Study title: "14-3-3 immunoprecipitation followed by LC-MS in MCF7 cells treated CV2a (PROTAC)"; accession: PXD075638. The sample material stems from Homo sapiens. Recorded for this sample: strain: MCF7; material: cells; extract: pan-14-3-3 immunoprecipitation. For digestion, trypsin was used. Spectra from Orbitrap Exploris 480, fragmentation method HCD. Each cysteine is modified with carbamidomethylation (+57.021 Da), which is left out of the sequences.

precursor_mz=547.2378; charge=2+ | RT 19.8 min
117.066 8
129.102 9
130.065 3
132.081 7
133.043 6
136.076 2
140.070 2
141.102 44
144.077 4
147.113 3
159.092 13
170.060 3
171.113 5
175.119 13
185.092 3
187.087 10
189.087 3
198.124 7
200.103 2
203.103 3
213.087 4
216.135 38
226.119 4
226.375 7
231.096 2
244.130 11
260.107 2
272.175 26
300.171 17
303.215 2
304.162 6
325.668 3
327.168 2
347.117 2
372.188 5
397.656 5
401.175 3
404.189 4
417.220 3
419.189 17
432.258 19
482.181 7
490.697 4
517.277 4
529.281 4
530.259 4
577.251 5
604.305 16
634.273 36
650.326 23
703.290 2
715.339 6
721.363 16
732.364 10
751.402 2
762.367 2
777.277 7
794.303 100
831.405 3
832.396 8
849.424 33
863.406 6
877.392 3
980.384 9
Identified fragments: 175.119 (y(1) +R), 417.220 (y(3) +QN), 577.251 (y(4) +C), 634.273 (y(5) +G), 794.303 (y(6) +C), 397.656 (y(6)(2+)), 980.384 (y(7) +W), 490.697 (y(7)(2+)), 300.171 (b(2) +LW), 777.277 (y(6)-17), 482.181 (y(7)-17(2+)), 272.175 (a(2)), 133.043 (immonium C(cam)), 159.092 (immonium W)
Candidate peptides: {"LWCGCQNR": 0.99}
Elemental formula: C44H68N16O13S2 | Matched intensity: 39% | Bond coverage: 6 of 7 | Source protein: Rho guanine nucleotide exchange factor 17 (ARHGEF17, Q96PE2) | Organism: Homo sapiens | Neutral mass: 1092.461 Da
Likely co-fragmented peptide: ETMQSLNDR (2+), giving 231.096 (b(2)), 404.189 (y(3)), 517.277 (y(4)), 604.305 (y(5)), 732.364 (y(6)), 863.406 (y(7))